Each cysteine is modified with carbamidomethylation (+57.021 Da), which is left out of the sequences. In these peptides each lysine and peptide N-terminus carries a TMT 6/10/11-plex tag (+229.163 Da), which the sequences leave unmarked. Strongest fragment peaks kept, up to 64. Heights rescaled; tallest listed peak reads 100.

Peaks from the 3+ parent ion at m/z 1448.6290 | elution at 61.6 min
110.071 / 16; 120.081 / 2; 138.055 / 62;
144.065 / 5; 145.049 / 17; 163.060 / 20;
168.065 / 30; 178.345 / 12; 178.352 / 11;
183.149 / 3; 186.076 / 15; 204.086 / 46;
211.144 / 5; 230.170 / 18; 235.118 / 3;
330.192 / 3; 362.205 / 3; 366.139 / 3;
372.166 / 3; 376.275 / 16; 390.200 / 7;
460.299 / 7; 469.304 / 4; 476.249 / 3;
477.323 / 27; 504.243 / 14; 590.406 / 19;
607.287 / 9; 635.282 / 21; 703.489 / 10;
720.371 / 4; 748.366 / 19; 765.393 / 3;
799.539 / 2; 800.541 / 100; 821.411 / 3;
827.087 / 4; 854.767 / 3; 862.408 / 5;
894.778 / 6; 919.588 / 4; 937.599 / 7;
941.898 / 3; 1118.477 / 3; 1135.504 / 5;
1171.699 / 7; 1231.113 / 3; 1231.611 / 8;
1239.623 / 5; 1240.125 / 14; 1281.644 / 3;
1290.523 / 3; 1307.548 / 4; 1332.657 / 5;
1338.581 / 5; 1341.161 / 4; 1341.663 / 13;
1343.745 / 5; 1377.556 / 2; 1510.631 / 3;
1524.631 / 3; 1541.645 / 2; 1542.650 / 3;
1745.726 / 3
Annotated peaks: 376.275 -> y1 +K | 477.323 -> y2 +T | 590.406 -> y3 +I | 703.489 -> y4 +L | 800.541 -> y5 +P | 937.599 -> y6 +H | 469.304 -> y6^2+ | 1171.699 -> y8 +SF | 1343.745 -> y10 +GD | 390.200 -> b1 +C | 504.243 -> b2 +N | 635.282 -> b3 +M | 748.366 -> b4 +I | 862.408 -> b5 +N | 1135.504 -> b8 +GTD | 1307.548 -> b10 +GD | 1541.645 -> b12 +SF | 460.299 -> y2-NH3 | 919.588 -> y6-H2O | 1118.477 -> b8-NH3 | 1290.523 -> b10-NH3 | 1377.556 -> b11-NH3 | 1524.631 -> b12-NH3 | 362.205 -> a1 | 476.249 -> a2 | 607.287 -> a3 | 720.371 -> a4 | 138.055 -> oxonium HexNAc fragment | 144.065 -> oxonium HexNAc fragment | 168.065 -> oxonium HexNAc-2H2O | 186.076 -> oxonium HexNAc-H2O | 204.086 -> oxonium HexNAc | 366.139 -> oxonium HexHexNAc | 1239.623 -> Y0^2+ | 1341.161 -> Y1^2+ | 183.149 -> PL-CO internal | 211.144 -> PL internal | 235.118 -> HP internal | 372.166 -> SFH internal | 110.071 -> immonium H | 120.081 -> immonium F | 230.170 -> cleaved tag | 1240.125 -> Y0^2+ isotope | 1341.663 -> Y1^2+ isotope | 1542.650 -> b12 isotope
Peptide call: CNMIN[+1864.6342]GTDGDSFHPLITK with an M+1 precursor
Match confidence: fairly high
Next best: n/a
Modified residues: an N-glycan of composition HexNAc2Hex9 on N5; Monoisotopic mass: 4341.8790 Da; Matched intensity: 83%; Neutral mass: 4342.865 Da (M+1 peak); Order not fixed by the main ion series: G6-D8, G9-D10, S11-F12

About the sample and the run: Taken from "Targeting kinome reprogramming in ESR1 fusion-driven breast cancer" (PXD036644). Species listed for the study: Homo sapiens and Mus musculus. The sample: material: patient-derived xenograft tumor; clinical group: ER-positive breast cancer; fraction: 04. The digesting enzyme was trypsin. Which instrument and fragmentation? LTQ Orbitrap and HCD.